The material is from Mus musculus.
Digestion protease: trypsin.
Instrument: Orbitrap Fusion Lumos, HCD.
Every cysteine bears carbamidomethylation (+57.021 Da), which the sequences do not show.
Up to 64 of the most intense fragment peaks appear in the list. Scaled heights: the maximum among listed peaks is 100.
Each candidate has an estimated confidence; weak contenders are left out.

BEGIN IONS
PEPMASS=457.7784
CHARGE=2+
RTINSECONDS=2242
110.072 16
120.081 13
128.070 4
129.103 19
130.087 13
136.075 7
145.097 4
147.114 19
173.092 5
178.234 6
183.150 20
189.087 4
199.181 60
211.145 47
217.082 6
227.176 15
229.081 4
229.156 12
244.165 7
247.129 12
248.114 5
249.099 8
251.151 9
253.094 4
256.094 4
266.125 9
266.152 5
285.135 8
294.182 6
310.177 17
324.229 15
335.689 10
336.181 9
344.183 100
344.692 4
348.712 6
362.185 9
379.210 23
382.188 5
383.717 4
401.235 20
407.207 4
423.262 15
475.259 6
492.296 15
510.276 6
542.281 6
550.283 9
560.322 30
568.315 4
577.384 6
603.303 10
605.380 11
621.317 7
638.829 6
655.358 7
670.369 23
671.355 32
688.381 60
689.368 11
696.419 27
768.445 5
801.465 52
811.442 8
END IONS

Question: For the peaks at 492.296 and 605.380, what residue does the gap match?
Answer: That is a gap of 113.084, so it matches leucine or isoleucine (L/I) (residue mass 113.084).

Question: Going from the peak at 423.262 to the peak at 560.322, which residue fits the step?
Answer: The difference is 137.060, which corresponds to histidine (H), residue mass 137.059.

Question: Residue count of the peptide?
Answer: Length: 7 residues.

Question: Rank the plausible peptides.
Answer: LLQHLYK
Reliability: 99%
Lower-ranked matches: none

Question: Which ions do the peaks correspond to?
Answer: {"110.07": "Imm-H", "129.10": "y1-H2O", "130.09": "y1-NH3", "136.08": "Imm-Y", "147.11": "y1", "199.18": "a2", "227.18": "b2", "251.15": "internal HL", "266.13": "internal QH", "310.18": "y2", "336.18": "y5-NH3^2", "344.69": "y5^2", "379.21": "internal LQH", "401.24": "y6^2", "423.26": "y3", "492.30": "b4", "560.32": "y4", "577.38": "a5", "605.38": "b5", "671.36": "y5-NH3", "688.38": "y5", "768.45": "b6", "801.47": "y6"}
Probably mixed in: HFPPAAATDTAADAHDPARPGAK, charge 5, m/z 457.83; its peaks: b2 285.14, b3 382.19, b5 550.28, b6 621.32, y7 696.42, y8 811.44